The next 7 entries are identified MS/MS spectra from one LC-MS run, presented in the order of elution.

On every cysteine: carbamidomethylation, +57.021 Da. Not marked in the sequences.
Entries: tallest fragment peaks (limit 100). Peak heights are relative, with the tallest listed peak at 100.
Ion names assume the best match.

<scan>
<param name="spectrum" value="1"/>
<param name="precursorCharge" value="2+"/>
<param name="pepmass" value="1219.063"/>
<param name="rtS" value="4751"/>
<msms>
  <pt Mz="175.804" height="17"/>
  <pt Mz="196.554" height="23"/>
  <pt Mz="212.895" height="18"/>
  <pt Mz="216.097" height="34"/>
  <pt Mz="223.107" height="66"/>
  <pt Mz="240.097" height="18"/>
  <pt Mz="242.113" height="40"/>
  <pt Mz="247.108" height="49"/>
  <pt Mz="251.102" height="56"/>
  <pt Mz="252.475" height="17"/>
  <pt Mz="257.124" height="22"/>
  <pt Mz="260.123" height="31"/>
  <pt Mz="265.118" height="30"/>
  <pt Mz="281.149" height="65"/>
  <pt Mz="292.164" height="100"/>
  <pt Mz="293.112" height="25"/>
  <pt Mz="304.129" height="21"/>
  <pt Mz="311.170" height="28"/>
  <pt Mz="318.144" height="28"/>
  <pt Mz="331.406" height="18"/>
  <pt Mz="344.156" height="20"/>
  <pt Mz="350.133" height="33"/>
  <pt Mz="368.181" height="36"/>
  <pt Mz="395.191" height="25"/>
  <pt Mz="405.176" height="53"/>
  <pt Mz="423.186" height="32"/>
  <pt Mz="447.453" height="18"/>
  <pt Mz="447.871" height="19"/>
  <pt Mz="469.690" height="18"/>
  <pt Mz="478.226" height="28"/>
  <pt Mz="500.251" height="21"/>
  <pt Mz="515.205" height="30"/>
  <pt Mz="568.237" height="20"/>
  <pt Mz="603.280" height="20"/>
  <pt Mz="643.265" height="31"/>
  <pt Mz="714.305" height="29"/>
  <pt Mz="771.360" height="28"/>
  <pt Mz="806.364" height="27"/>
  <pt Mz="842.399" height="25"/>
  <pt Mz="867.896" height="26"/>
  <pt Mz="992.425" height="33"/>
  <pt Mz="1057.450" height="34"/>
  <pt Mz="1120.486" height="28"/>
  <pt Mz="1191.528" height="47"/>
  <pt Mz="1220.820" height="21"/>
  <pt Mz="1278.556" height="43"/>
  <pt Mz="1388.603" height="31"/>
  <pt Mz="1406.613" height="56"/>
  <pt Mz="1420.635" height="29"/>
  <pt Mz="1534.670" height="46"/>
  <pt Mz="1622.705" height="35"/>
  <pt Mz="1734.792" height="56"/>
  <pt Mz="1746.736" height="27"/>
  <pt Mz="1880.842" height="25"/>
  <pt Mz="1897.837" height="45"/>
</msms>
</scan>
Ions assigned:
| m/z | ion |
|---|---|
| 281.149 | y2 +YV |
| 368.181 | y3 +S |
| 350.133 | b3 +GEY |
| 478.226 | b4 +K |
| 806.364 | b8 |
| 992.425 | b10 +AD |
| 1120.486 | b11 +Q |
| 1191.528 | b12 +A |
| 1278.556 | b13 +S |
| 1406.613 | b14 +Q |
| 1534.670 | b15 +Q |
| 1734.792 | b17 +SL |
| 867.896 | b17^2 |
| 1897.837 | b18 +Y |
| 1388.603 | b14-18 |
| 216.097 | internal-GSA |
| 242.113 | internal-PSG |
| 260.123 | internal-TAS |
| 344.156 | internal-SQQ |
| 423.186 | internal-YTAS |
| 515.205 | internal-PSGSAD |
Sequences that fit: {"GEYKPSGSADQASQQSLYTASYV": "99%"}
Elemental formula: C105H157N27O40
Monoisotopic mass: 2436.1081 Da
Intensity explained: 44%
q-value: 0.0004
From protein: Fructose-bisphosphate aldolase B (aldob, P53447)
Neutral mass: 2436.111 Da
Order not fixed by the main ion series: G1-Y3, P5-S8, A9-D10, S16-L17, T19-A20, Y22-V23

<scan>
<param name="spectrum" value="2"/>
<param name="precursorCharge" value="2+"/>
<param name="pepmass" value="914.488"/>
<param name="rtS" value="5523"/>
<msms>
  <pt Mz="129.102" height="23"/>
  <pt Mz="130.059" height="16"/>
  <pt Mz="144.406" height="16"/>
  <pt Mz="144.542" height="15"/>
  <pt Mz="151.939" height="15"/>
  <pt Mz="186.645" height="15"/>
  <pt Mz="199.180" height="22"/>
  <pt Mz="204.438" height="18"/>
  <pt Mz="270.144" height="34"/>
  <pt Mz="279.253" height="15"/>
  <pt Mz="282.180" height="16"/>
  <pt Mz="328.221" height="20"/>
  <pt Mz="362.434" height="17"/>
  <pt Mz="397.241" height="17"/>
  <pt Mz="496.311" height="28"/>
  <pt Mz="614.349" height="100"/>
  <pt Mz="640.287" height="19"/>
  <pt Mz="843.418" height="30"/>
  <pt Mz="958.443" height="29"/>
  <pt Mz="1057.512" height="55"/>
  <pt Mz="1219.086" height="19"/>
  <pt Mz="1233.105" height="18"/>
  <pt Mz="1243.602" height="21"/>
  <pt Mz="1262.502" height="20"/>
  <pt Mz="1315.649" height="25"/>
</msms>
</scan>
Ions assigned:
| m/z | ion |
|---|---|
| 614.349 | y6 |
| 843.418 | y8 +ND |
| 958.443 | y9 +N[Deamidated] |
| 1057.512 | y10 +V |
| 1243.602 | y12 +SV |
| 328.221 | b3 +LIT |
| 129.102 | y1-18 |
| 397.241 | b4-18 |
| 496.311 | b5-18 |
| 199.180 | a2 |
Sequences that fit: {"LITSVASVVN[Deamidated]NDPVVGDK": "85%", "none of these": "15%"}
Elemental formula: C79H134N20O29
Monoisotopic mass: 1826.9626 Da
Intensity explained: 55%
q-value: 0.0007
From protein: Alpha-1,4 glucan phosphorylase (PYGL, A0A671WE08)
Neutral mass: 1826.961 Da
Order not fixed by the main ion series: L1-T3, S4-A6, S7-V8, N11-D12, P13-K18

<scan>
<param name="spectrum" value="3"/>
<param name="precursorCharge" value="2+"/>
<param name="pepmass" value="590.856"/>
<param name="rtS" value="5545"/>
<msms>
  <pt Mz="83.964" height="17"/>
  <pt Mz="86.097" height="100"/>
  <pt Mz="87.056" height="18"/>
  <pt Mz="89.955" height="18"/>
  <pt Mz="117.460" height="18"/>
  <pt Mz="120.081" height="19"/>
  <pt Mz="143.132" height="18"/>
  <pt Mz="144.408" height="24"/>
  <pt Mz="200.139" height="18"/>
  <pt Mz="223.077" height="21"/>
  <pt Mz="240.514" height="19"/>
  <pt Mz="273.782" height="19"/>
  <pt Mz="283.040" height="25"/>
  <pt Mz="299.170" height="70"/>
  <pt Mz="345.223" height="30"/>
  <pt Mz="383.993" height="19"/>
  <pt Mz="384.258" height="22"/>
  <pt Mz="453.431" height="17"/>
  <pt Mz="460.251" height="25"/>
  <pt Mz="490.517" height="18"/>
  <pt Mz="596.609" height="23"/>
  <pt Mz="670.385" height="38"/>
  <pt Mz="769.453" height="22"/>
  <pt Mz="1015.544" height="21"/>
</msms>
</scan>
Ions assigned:
| m/z | ion |
|---|---|
| 345.223 | y3 +GLR |
| 460.251 | y4 +N[Deamidated] |
| 670.385 | y6 +PL |
| 769.453 | y7 +V |
| 299.170 | b3 +IAN |
| 86.097 | imm L/I |
| 87.056 | imm N |
Sequences that fit: {"IANIVPLN[Deamidated]GLR": "99%"}
Elemental formula: C53H93N15O15
Monoisotopic mass: 1179.6976 Da
Intensity explained: 47%
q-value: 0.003
From protein: Cytochrome P450, family 2, subfamily N, polypeptide 13 (LOC115592003, A0A671VYZ4)
Neutral mass: 1179.697 Da
Order not fixed by the main ion series: I1-N3, P6-L7, G9-R11

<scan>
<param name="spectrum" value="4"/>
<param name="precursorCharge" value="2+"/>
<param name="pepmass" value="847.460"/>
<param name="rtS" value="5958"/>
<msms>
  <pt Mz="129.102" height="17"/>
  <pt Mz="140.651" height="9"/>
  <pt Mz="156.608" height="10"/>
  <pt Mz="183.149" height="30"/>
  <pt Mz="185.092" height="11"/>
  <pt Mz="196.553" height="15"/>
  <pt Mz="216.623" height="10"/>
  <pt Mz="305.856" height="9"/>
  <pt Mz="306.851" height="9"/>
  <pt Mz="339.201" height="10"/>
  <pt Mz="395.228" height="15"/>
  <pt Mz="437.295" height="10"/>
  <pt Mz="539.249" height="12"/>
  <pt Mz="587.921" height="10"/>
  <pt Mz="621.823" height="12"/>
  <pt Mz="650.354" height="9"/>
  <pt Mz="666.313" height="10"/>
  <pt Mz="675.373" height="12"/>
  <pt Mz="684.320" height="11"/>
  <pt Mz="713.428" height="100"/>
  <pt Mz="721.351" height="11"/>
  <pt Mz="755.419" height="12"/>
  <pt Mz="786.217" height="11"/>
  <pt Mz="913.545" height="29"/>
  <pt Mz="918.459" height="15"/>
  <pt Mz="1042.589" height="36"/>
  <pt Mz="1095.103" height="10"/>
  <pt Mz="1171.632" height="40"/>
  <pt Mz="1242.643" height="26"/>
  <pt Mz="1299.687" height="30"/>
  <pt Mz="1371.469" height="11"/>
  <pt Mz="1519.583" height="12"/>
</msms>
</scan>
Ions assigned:
| m/z | ion |
|---|---|
| 713.428 | y7 |
| 913.545 | y9 +SI |
| 1042.589 | y10 +E |
| 1171.632 | y11 +E |
| 1299.687 | y12 +Q |
| 650.354 | y12^2 |
| 755.419 | y14^2 +PI |
| 185.092 | b2 +PS |
| 395.228 | b4 +PI |
| 339.201 | internal-PIQ |
| 684.320 | internal-PIQEES |
Sequences that fit: {"PSPIQEESIPIALSGR": "90%"}
Elemental formula: C74H124N20O25
Monoisotopic mass: 1692.9046 Da
Intensity explained: 53%
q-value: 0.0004
Neutral mass: 1692.905 Da
Order not fixed by the main ion series: P1-S2, P3-I4, S8-I9, P10-R16

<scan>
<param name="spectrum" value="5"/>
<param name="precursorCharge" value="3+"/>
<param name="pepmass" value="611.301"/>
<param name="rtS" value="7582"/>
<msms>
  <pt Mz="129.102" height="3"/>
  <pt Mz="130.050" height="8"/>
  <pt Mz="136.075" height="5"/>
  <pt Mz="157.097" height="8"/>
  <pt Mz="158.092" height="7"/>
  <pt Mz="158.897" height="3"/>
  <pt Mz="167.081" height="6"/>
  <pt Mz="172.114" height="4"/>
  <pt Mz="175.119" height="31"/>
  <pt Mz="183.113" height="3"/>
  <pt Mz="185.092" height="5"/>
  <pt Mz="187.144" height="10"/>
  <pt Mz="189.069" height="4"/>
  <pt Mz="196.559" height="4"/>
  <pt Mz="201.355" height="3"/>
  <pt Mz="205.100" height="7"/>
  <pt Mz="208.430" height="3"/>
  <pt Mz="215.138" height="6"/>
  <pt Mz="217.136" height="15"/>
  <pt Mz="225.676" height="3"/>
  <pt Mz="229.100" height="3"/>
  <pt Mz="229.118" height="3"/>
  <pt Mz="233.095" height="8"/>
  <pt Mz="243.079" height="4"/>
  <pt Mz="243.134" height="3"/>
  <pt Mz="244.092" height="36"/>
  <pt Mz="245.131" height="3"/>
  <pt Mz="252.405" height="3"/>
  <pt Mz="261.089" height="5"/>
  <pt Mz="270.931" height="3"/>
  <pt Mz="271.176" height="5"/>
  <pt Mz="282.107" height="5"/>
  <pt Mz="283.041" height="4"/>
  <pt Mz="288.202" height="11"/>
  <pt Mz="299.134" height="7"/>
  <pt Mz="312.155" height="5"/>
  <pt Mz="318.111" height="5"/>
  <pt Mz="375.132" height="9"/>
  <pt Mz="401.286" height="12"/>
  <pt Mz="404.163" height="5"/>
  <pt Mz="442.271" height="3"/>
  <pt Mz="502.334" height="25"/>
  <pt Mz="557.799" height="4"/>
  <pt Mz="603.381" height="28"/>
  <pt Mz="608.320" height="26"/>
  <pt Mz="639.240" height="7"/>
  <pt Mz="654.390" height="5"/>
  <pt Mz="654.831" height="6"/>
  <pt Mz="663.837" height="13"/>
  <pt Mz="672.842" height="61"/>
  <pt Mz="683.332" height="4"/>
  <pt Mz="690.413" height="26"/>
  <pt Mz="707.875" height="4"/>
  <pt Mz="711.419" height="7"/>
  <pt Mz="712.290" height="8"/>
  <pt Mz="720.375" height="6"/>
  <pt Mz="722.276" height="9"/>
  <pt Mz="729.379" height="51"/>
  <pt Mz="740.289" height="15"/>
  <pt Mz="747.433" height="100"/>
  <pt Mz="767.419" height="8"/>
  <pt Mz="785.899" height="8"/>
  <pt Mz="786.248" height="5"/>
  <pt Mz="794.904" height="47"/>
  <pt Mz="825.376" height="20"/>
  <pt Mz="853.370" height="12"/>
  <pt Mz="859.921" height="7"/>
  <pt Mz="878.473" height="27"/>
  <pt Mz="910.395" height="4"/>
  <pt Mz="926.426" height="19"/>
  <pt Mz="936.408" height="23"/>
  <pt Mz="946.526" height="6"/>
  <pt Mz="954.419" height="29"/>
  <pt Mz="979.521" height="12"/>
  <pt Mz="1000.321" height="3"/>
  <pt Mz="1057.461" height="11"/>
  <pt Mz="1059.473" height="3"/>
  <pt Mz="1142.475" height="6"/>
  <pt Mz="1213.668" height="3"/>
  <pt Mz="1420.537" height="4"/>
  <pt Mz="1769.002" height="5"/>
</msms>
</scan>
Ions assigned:
| m/z | ion |
|---|---|
| 175.119 | y1 +R |
| 288.202 | y2 +I |
| 401.286 | y3 +L |
| 502.334 | y4 +T |
| 603.381 | y5 +T |
| 690.413 | y6 +S |
| 747.433 | y7 +G |
| 878.473 | y8 +M |
| 979.521 | y9 +T |
| 672.842 | y12^2 +E[Cation:Na]TL |
| 729.379 | y13^2 +I |
| 794.904 | y14^2 +M |
| 244.092 | b3 +GGE |
| 375.132 | b4 +M |
| 639.240 | b6 +IE[Cation:Na] |
| 740.289 | b7 +T |
| 853.370 | b8 +L |
| 954.419 | b9 +T |
| 1142.475 | b11 +MG |
| 158.092 | y1-17 |
| 271.176 | y2-17 |
| 663.837 | y12-18^2 |
| 720.375 | y13-18^2 |
| 785.899 | y14-18^2 |
| 722.276 | b7-18 |
| 936.408 | b9-18 |
| 712.290 | a7 |
| 825.376 | a8 |
| 926.426 | a9 |
| 187.144 | internal-TL-28 |
| 189.069 | internal-MG |
| 205.100 | internal-TM-28 |
| 215.138 | internal-TL |
| 217.136 | internal-MI-28 |
| 233.095 | internal-TM |
| 243.079 | internal-EM-18 |
| 245.131 | internal-MI |
| 261.089 | internal-EM |
| 318.111 | internal-GEM |
Sequences that fit: {"GGEMIETLTMGSTTLIR with a sodium ion in place of a proton (+21.982 Da) (unlocalised)": "90%"}
From protein: Fatty acid-binding protein, liver-type (Q4QY75)
Neutral mass: 1830.881 Da

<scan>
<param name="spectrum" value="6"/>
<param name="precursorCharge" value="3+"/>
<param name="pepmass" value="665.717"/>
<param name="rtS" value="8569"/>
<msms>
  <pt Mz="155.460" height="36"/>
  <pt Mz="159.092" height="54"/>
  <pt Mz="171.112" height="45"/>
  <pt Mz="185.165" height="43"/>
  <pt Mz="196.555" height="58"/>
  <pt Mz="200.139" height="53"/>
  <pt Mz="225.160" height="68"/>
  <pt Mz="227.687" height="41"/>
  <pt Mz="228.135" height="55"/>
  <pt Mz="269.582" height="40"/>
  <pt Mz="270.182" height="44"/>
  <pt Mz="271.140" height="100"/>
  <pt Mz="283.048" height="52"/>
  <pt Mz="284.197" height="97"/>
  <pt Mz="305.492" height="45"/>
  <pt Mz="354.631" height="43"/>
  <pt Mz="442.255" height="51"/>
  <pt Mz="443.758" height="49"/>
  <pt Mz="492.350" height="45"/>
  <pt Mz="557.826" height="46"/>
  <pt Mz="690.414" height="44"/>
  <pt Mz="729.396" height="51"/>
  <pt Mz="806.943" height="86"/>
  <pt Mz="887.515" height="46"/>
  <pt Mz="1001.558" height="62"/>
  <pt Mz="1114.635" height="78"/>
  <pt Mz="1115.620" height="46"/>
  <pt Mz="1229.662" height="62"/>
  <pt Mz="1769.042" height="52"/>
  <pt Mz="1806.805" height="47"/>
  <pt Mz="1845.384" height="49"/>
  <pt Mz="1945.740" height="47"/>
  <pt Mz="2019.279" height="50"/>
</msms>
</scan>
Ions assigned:
| m/z | ion |
|---|---|
| 887.515 | y7 |
| 1001.558 | y8 +N |
| 1114.635 | y9 +L |
| 557.826 | y9^2 |
| 1229.662 | y10 +D |
| 806.943 | y14^2 |
| 171.112 | b2 +LG |
| 284.197 | b3 +L |
| 270.182 | internal-GLV |
| 271.140 | internal-GVN |
| 159.092 | imm W |
Sequences that fit: {"LGLVGVNLDLNGVREWLK": "90%"}
Elemental formula: C91H151N25O25
Monoisotopic mass: 1994.1313 Da
Intensity explained: 40%
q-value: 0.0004
From protein: ATP-citrate synthase (ACLY, A0A671XM43)
Neutral mass: 1994.129 Da
Order not fixed by the main ion series: L1-G2, G5-L8, G12-K18

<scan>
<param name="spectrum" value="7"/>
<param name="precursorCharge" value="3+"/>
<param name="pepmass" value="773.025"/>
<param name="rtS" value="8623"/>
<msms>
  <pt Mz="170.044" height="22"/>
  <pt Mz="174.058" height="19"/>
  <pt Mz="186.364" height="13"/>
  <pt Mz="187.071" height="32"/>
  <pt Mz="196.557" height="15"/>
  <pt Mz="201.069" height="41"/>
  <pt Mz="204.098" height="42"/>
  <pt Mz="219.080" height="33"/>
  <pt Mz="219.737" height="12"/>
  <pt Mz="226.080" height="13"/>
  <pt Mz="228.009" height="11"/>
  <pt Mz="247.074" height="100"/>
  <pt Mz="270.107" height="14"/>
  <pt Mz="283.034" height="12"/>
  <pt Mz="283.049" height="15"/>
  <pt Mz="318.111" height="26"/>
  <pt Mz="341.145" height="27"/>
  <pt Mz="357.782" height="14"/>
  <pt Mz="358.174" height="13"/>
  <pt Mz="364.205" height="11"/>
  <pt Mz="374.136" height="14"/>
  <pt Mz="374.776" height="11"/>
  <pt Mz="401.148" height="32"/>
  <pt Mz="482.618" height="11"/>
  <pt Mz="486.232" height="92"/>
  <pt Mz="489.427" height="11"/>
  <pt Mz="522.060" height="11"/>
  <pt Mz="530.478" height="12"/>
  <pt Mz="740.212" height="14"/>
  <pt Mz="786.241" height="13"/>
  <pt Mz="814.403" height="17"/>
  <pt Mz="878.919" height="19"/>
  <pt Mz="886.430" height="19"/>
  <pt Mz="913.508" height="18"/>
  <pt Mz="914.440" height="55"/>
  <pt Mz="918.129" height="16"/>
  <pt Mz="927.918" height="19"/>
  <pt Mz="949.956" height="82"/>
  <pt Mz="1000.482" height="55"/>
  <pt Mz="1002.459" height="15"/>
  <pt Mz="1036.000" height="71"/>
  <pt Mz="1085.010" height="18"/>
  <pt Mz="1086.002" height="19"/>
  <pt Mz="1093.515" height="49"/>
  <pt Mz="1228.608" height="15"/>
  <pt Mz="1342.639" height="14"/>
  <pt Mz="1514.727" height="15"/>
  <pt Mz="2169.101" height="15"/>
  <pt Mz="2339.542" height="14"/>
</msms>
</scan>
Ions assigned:
| m/z | ion |
|---|---|
| 204.098 | y2 +GQ |
| 886.430 | y8 |
| 814.403 | y14^2 |
| 878.919 | y15^2 +E |
| 914.440 | y16^2 +A |
| 949.956 | y17^2 +A |
| 1000.482 | y18^2 +T |
| 1036.000 | y19^2 +A |
| 1093.515 | y20^2 +D |
| 247.074 | b2 +MD |
| 318.111 | b3 +A |
| 1086.002 | b20^2 |
| 187.071 | y2-17 |
| 1085.010 | y20-17^2 |
| 401.148 | b4-18 |
| 219.080 | a2 |
Sequences that fit: {"MDATAAELVEERDTALDFLGQ, carrying a sodium ion in place of a proton (+21.982 Da) at an undetermined site": "90%"}
From protein: Malate dehydrogenase (MDH1, A0A671TE49)
Neutral mass: 2316.053 Da

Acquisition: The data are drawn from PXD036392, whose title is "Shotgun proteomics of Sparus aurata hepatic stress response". Organism: Sparus aurata. Recorded for this sample: material: liver; trial: overcrowding; time: 54 days. Proteins were subjected to digestion with trypsin. Instrument for these spectra: Q Exactive.